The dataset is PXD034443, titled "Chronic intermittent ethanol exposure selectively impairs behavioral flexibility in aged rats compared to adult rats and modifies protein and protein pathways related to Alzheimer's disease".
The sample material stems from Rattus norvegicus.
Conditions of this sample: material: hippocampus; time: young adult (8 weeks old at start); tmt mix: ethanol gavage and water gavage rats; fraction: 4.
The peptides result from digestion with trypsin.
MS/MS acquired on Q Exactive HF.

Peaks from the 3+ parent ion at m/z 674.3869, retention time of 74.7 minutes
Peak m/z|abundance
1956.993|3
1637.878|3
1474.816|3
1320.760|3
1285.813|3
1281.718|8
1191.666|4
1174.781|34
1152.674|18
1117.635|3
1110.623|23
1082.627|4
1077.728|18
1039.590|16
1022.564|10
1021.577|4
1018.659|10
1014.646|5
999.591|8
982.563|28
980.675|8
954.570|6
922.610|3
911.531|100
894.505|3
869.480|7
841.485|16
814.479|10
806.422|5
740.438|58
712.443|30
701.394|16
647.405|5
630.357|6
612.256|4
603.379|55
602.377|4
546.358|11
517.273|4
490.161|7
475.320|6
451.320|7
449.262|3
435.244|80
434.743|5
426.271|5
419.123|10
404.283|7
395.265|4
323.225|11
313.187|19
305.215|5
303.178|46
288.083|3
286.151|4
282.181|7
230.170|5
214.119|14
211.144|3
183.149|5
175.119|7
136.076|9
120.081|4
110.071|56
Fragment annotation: y1 at 175.119, y2 at 303.178, y4 at 517.273, y5 at 630.357, y6 at 701.394, y7 at 814.479, y8 at 911.531, y9 at 1039.590, y10 at 1152.674, y11 at 1281.718, b1 at 404.283, b2 at 475.320, b3 at 546.358, b4 at 603.379, b5 at 740.438, b6 at 869.480, b6(2+) at 435.244, b7 at 982.563, b8 at 1110.623, b10 at 1320.760, y2-17 at 286.151, y8-17 at 894.505, y9-18 at 1021.577, y9-17 at 1022.564, a5 at 712.443, a6 at 841.485, a7 at 954.570, a8 at 1082.627, internal-PL-28 at 183.149, internal-PL at 211.144, internal-PLA at 282.181, internal-PLAI at 395.265, imm H at 110.071, tag ion at 305.215
What it could be:
1. [TMTpro]-VAAGHELQPLAIVDQR (99%)
PTMs: a TMTpro tag on the N-terminus
Formula: C83[13C]7H150N24[15N]2O26
Calculated monoisotopic mass: 2020.1390 Da
Error: -0.1 ppm
Bond coverage: 14 of 15
Source protein: Gap junction alpha-1 protein (Gja1, P08050)
Protein positions: 347-362
Order taken from the database: V13-D14